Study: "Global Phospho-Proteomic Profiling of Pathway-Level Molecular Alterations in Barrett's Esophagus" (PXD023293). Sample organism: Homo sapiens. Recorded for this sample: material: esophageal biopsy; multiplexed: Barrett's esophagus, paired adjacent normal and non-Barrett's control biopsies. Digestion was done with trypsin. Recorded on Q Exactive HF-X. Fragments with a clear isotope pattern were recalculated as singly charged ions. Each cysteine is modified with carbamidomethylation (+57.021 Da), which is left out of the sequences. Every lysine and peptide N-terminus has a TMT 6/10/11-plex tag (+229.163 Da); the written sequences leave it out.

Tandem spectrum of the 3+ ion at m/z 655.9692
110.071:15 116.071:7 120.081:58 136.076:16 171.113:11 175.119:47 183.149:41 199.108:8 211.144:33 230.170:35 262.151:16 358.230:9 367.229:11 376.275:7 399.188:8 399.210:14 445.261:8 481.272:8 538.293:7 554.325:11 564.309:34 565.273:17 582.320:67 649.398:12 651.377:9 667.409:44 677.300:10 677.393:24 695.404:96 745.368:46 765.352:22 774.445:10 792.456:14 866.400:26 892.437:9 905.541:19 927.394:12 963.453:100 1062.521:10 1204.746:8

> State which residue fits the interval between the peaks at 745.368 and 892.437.
The residue mass of phenylalanine (F) is 147.068, which matches the gap of 147.069.

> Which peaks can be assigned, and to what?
[(110.071, "imm(H)"), (120.081, "imm(F)"), (136.076, "imm(Y)"), (175.119, "y1"), (230.170, "intact tag"), (358.230, "b1"), (399.210, "y3"), (445.261, "b2"), (677.300, "y5"), (745.368, "b5"), (892.437, "b6"), (927.394, "y7")]

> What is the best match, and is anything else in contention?
QSANDFFSYYDSHR
Est. probability: 99%

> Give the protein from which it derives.
Nuclear pore complex protein Nup205 (NUP205, Q92621), residues 1821 to 1834.

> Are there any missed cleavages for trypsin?
It has none.

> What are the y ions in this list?
y1, y3, y5 and y7.